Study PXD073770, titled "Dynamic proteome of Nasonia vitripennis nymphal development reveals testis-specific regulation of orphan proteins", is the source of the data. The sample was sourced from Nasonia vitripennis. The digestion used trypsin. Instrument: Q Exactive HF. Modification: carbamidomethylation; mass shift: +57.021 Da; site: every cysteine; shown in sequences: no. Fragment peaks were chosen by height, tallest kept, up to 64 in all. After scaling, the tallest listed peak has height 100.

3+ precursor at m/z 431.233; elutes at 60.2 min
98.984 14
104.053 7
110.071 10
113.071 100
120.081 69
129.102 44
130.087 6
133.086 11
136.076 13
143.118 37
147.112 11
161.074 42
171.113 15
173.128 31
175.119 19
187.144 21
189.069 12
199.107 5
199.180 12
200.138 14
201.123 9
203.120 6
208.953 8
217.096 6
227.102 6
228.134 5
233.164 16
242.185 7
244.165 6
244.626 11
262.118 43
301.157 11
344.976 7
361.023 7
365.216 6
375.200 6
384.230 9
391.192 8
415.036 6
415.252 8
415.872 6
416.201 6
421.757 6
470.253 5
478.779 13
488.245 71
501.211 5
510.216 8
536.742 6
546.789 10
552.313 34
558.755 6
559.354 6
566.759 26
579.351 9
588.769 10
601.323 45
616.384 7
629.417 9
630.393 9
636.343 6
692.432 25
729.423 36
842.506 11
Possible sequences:
1) GMFNIKLPSER: firm
Monoisotopic mass: 1290.6754 Da; Bond coverage: 8 of 10; Protein's organism: Nasonia vitripennis; Observed mass: 1290.677 Da; Order not shown by the fragments: G1-M2, S9-E10
Fragment matches: 175.12 y_1, 391.19 y_3, 488.25 y_4, 244.63 y_4 2+, 601.32 y_5, 729.42 y_6, 365.22 y_6 2+, 842.51 y_7, 421.76 y_7 2+, 478.78 y_8 2+, 552.31 y_9 2+, 189.07 b_2, 161.07 a_2, 375.20 int. FNI, 104.05 imm(M), 120.08 imm(F)